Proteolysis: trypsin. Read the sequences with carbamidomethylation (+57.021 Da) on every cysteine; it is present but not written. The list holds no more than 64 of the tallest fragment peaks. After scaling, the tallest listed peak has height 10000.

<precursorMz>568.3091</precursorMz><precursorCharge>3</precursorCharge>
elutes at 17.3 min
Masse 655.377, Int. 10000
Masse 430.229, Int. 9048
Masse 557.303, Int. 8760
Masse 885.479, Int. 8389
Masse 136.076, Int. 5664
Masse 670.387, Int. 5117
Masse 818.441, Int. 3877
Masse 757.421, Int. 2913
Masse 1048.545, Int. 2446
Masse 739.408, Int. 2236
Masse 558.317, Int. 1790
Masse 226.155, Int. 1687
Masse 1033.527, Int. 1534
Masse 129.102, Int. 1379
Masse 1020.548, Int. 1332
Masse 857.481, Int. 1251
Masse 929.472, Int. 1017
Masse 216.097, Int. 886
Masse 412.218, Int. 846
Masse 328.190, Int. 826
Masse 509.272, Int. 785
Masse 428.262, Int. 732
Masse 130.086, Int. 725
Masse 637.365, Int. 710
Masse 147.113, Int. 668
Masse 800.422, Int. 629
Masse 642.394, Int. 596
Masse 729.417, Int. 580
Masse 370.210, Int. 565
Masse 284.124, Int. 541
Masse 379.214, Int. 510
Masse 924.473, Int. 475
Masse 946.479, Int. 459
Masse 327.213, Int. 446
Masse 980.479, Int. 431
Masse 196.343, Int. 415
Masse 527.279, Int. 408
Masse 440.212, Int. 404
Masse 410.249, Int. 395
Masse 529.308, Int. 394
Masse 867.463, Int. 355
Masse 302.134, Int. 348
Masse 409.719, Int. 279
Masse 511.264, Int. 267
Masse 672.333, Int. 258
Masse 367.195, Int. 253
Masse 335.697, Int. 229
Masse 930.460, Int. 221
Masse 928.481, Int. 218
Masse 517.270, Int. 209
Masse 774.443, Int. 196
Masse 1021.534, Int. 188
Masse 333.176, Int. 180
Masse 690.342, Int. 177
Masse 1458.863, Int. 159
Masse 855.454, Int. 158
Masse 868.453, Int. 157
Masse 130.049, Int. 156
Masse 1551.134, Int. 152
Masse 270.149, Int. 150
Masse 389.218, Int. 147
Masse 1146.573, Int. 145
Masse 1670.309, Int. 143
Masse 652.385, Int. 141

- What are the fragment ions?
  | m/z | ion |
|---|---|
| 147.113 | y1 +K |
| 333.176 | y3 +GE |
| 430.229 | y4 +P |
| 558.317 | y5 +K |
| 655.377 | y6 +P |
| 328.190 | y6(2+) |
| 818.441 | y7 +Y |
| 409.719 | y7(2+) |
| 1033.527 | y9 +SQ |
| 517.270 | y9(2+) |
| 327.213 | b3 +RAV |
| 428.262 | b4 +T |
| 557.303 | b5 +E |
| 670.387 | b6 +L |
| 335.697 | b6(2+) |
| 757.421 | b7 +S |
| 379.214 | b7(2+) |
| 885.479 | b8 +Q |
| 1048.545 | b9 +Y |
| 129.102 | y1-H2O |
| 130.086 | y1-NH3 |
| 412.218 | y4-H2O |
| 637.365 | y6-H2O |
| 800.422 | y7-H2O |
| 928.481 | y8-H2O |
| 929.472 | y8-NH3 |
| 410.249 | b4-H2O |
| 270.149 | b5-H2O(2+) |
| 652.385 | b6-H2O |
| 739.408 | b7-H2O |
| 370.210 | b7-H2O(2+) |
| 867.463 | b8-H2O |
| 868.453 | b8-NH3 |
| 529.308 | a5 |
| 642.394 | a6 |
| 857.481 | a8 |
| 1020.548 | a9 |
| 216.097 | int SQ |
| 226.155 | int PK |
| 284.124 | int PGE |
| 389.218 | int YPK |
| 509.272 | int PKPGE |
| 136.076 | imm(Y) |

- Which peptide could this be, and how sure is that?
  RAVTELSQYPKPGEK (0.99)

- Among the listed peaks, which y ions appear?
  y1, y3, y4, y5, y6, y7 and y9.

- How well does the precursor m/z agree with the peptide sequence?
  Using the theoretical m/z of 568.3089, one obtains an error of +0.3 ppm.